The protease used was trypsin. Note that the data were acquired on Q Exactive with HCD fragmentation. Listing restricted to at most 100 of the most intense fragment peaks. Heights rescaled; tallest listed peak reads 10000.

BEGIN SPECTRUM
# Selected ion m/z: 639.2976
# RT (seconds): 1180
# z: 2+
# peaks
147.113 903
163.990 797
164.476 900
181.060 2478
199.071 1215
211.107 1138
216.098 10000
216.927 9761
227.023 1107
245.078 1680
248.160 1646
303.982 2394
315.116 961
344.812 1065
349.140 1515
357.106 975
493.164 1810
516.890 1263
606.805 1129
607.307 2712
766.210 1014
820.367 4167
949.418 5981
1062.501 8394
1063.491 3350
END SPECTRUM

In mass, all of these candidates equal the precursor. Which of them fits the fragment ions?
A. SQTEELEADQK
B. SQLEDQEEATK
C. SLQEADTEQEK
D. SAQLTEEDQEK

Candidate B.

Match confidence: confident
Peak annotations: y1+ = 147.11, y2+ = 248.16, y7+ = 820.37, y8+ = 949.42, y9+ = 1062.50, b2+ = 216.10, b2-NH3+ = 199.07, internal ED = 245.08